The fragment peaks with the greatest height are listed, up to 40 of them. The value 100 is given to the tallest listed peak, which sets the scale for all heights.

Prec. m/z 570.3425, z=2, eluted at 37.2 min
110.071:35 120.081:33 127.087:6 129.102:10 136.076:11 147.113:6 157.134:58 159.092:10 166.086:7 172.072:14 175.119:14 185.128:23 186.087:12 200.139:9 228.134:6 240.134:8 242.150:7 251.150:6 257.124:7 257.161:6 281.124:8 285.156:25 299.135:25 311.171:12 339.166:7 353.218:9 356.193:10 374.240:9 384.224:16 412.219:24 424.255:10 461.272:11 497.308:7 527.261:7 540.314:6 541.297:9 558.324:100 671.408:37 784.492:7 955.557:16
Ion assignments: 147.113 -> y1, 374.240 -> y3, 461.272 -> y4, 558.324 -> y5, 671.408 -> y6, 784.492 -> y7, 955.557 -> y9, 185.128 -> b2, 242.150 -> b3, 356.193 -> b4, 129.102 -> y1-H2O, 540.314 -> y5-H2O, 541.297 -> y5-NH3, 339.166 -> b4-NH3, 157.134 -> a2, 172.072 -> int. GN, 200.139 -> int. NI-CO, 228.134 -> int. NI, 281.124 -> int. PSN-H2O, 285.156 -> int. LGN, 299.135 -> int. PSN, 412.219 -> int. LPSN
Possible identities:
  ALGNILPSNLK	0.99
PTMs: none
Mass error: -0.5 ppm
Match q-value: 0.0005
Protein match: Carbonic anhydrase (O3P69_006338, A0AAW0U2T6)
Position in protein: 629-639
Protein's organism: Scylla paramamosain

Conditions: Sample from Scylla paramamosain. Peptides were generated by digestion with trypsin. The peptide ions were fragmented by HCD; the mass spectrometer was Orbitrap Fusion Lumos.